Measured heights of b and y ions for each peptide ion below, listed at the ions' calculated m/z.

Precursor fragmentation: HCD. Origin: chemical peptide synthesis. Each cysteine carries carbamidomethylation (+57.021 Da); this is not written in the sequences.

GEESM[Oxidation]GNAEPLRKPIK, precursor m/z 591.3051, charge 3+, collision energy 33
147.113|2228(y1) 187.071|9272(b2) 316.114|1103(b3) 357.250|1471(y3) 426.295|2330(y7^2) 485.345|421(y4) 490.816|690(y8^2) 526.335|1641(y9^2)
611.867|9854(y11^2) 685.385|4663(y12^2) 728.901|10000(y13^2) 793.422|7104(y14^2) 851.583|2532(y7) 980.625|395(y8)

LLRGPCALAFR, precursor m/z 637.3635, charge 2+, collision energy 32
175.119|10000(y1) 227.175|1294(b2) 322.187|494(y2) 383.277|2825(b3) 384.713|823(b7^2) 393.224|725(y3) 417.718|296(y7^2) 440.298|561(b4)
441.255|579(b8^2) 446.229|514(y8^2) 476.773|303(b9^2) 506.309|611(y4) 524.279|1265(y9^2) 550.308|224(b10^2) 577.346|611(y5) 580.821|462(y10^2)
697.381|239(b6) 737.376|373(y6) 768.419|1554(b7) 834.429|1974(y7) 881.503|1282(b8) 891.451|7349(y8) 952.540|2632(b9) 1047.552|512(y9)
1099.608|2605(b10)

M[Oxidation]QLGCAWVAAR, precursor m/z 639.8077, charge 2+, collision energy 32
175.119|930(y1) 246.156|543(y2) 276.101|3721(b2) 317.193|1820(y3) 389.185|2157(b3) 416.262|1599(y4) 417.208|121(y7^2) 446.207|204(b4)
602.341|1906(y5) 606.237|63(b5) 673.378|2075(y6) 833.409|1620(y7) 890.430|10000(y8) 1003.514|6299(y9) 1131.573|555(y10)

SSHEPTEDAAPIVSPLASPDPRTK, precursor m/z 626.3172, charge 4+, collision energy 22
251.161|67(y4^2) 312.130|34(b3) 357.201|80(y6^2) 384.662|40(b7^2) 400.717|57(y7^2) 436.235|29(y8^2) 441.173|160(b4) 442.175|684(b8^2)
477.694|2612(b9^2) 493.284|7158(y14^3) 501.314|880(y4) 513.212|2081(b10^2) 516.963|621(y15^3) 541.304|160(y10^2) 561.739|183(b11^2) 584.820|369(y11^2)
618.281|63(b12^2) 634.354|875(y12^2) 639.273|109(b6) 667.815|47(b13^2) 690.896|463(y13^2) 711.331|22(b14^2) 713.394|139(y6) 739.422|10000(y14^2)
768.316|142(b7) 774.941|555(y15^2) 800.426|77(y7) 810.459|137(y16^2) 867.973|148(y17^2) 871.463|62(y8) 883.343|307(b8) 954.380|806(b9)
1025.417|1925(b10) 1081.600|109(y10) 1168.632|69(y11) 1267.700|32(y12)

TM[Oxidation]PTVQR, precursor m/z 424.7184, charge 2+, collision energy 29
175.119|1169(y1) 249.090|1311(b2) 300.677|638(y5^2) 303.178|229(y2) 402.246|170(y3) 546.259|193(b5) 600.346|10000(y5)

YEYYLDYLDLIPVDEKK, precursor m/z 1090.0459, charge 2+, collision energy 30
147.113|499(y1) 275.208|691(y2) 293.113|4031(b2) 404.250|865(y3) 456.177|3875(b3) 619.240|1047(b4) 715.398|10000(y6) 732.324|987(b5)
828.483|1622(y7) 847.351|936(b6) 941.567|1500(y8) 1056.594|2886(y9) 1169.678|1837(y10) 1332.741|1696(y11) 1447.768|2625(y12) 1560.852|1427(y13)

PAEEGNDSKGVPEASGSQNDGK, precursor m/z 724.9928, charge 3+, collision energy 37
147.113|707(y1) 169.097|6636(b2) 204.134|3533(y2) 217.106|173(y4^2) 298.140|5781(b3) 319.161|1978(y3) 427.182|1833(b4) 433.204|2323(y4)
484.204|1788(b5) 493.215|1404(b10^2) 545.244|2734(y11^2) 561.263|893(y5) 598.247|702(b6) 648.295|1168(y6) 705.316|2954(y7) 713.274|2091(b7)
730.852|359(y15^2) 788.366|394(y16^2) 792.348|3972(y8) 800.306|1085(b8) 845.387|792(y17^2) 863.385|5054(y9) 928.401|619(b9) 985.422|2147(b10)
992.428|1960(y10) 1084.491|1359(b11) 1089.481|10000(y11) 1188.549|284(y12) 1245.571|1103(y13)

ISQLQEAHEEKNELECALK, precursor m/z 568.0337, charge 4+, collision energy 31
147.113|1510(y1) 201.123|2874(b2) 260.197|550(y2) 329.182|1366(b3) 331.234|243(y3) 454.235|107(b8^2) 488.742|123(y8^2) 491.265|790(y4)
500.577|172(y12^3) 524.256|540(y13^3) 552.790|457(y9^2) 567.270|405(y14^3) 609.956|848(y15^3) 617.311|594(y10^2) 620.307|1277(y5) 647.651|3530(y16^3)
681.832|576(y11^2) 690.337|1842(y17^3) 708.341|830(b18^3) 719.348|10000(y18^3) 733.391|1069(y6) 750.362|1165(y12^2) 768.868|188(b13^2) 785.880|1315(y13^2)
850.401|2043(y14^2) 862.434|573(y7) 914.431|2217(y15^2) 970.973|3752(y16^2) 976.477|885(y8) 1104.572|126(y9) 1233.614|100(y10) 1362.657|98(y11)

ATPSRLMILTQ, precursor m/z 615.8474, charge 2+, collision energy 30
147.076|8384(y1) 173.092|2073(b2) 248.124|10000(y2) 361.208|1200(y3) 379.205|95(b7^2) 435.747|284(b8^2) 474.292|369(y4) 492.289|151(b9^2)
513.278|278(b5) 529.805|2469(y9^2) 542.813|220(b10^2) 580.329|45(y10^2) 605.333|47(y5) 626.362|293(b6) 757.403|1520(b7) 870.487|3650(b8)
874.518|113(y7) 961.550|222(y8) 983.571|4910(b9) 1058.603|4089(y9) 1084.618|2012(b10)

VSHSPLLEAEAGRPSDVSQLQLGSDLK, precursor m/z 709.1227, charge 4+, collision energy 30
147.113|3149(y1) 187.108|327(b2) 260.197|4688(y2) 324.167|2164(b3) 411.199|4585(b4) 432.235|836(b8^2) 437.256|421(y8^2) 462.256|1647(y4)
467.753|809(b9^2) 519.277|10000(y5) 532.275|1774(b10^2) 544.801|1390(y10^2) 549.609|544(b16^3) 596.304|484(b12^2) 621.336|2625(b6) 632.361|9180(y6)
674.354|1814(b13^2) 695.365|562(y13^2) 734.420|2089(b7) 760.420|6431(y7) 772.405|641(b22^3) 823.910|6040(b16^2) 850.452|1947(y16^2) 863.462|3306(b8)
885.971|1669(y17^2) 916.961|2133(b18^2) 950.492|2996(y18^2) 980.990|4592(b19^2) 986.011|1567(y19^2) 1088.595|1409(y10) 1101.561|770(b21^2)

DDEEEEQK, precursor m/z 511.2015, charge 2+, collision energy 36
147.113|4624(y1) 231.061|10000(b2) 275.171|4556(y2) 360.104|1761(b3) 404.214|2212(y3) 533.257|4785(y4) 662.299|5986(y5) 791.342|3955(y6)